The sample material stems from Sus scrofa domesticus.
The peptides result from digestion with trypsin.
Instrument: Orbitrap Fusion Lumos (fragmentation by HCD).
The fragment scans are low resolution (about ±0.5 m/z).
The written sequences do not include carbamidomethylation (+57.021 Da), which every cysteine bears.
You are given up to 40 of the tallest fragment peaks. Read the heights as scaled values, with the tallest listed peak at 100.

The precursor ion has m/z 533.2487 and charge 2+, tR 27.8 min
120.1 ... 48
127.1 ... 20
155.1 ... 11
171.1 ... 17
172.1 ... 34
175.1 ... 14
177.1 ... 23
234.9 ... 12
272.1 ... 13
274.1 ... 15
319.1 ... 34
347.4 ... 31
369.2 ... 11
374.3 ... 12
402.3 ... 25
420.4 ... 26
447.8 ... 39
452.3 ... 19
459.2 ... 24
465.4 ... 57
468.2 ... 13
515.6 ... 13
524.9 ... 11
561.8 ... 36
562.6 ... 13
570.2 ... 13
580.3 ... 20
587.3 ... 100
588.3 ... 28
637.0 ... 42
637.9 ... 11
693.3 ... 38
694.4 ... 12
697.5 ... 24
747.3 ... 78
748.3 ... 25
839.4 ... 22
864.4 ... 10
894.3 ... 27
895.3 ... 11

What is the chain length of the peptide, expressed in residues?
9 residues.

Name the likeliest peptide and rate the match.
GNFCGQNLR
Certainty: 0.99

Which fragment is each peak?
120.1: F immonium
155.1: b2-NH3
172.1: b2
175.1: y1
319.1: b3
374.3: y6(2+)
402.3: y3
447.8: y7(2+)
570.2: y5-NH3
587.3: y5
588.3: y5+i
747.3: y6
748.3: y6+i
894.3: y7
895.3: y7+i